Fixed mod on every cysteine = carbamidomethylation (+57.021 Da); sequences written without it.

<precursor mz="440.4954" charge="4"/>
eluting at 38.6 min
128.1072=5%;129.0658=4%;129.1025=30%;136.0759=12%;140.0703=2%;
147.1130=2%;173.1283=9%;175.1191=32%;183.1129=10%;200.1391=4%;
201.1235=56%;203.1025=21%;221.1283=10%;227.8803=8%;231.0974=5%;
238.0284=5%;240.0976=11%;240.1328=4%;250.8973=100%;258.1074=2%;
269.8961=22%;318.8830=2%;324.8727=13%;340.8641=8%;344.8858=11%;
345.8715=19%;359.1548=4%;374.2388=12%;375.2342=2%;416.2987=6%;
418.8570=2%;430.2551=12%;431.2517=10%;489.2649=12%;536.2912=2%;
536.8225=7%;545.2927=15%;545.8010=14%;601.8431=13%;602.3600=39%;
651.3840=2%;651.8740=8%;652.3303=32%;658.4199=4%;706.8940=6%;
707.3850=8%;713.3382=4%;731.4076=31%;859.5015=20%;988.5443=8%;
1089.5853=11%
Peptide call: VTEQVLTEKEGELKR
Reliability: 99%
PTMs: none
Calculated mass: 1757.9523 Da
Share of listed intensity explained: 40%
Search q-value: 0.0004
Neutral mass: 1757.952 Da
Residues whose order the peaks leave open: V1-T2, E3-Q4, G11-E12, L13-K14
Peaks accounted for: 173.1283: a_2, 175.1191: y_1, 183.1129: b_2-H2O, 200.1391: y_3-NH3 2+, 201.1235: b_2, 359.1548: int. TEQ, 416.2987: y_3, 430.2551: y_7 2+, 536.2912: y_9-H2O 2+, 545.2927: y_9 2+, 601.8431: y_10 2+, 602.3600: y_5, 651.3840: y_11 2+, 706.8940: y_12-NH3 2+, 731.4076: y_6, 859.5015: y_7, 988.5443: y_8, 1089.5853: y_9

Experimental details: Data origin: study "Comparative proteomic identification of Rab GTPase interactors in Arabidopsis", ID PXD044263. The specimen is from Arabidopsis thaliana. Experimental condition: strain: Col-0; material: roots; treatment: naphthyl acetic acid; dose: 5 µM; time: 3 days after treatment (17 days growth); medium: 0.3x Murashige and Skoog, 1% sucrose, liquid; extract: anti-GFP co-immunoprecipitation of crosslinked microsomes. Digested with trypsin. Spectrometer: Q Exactive.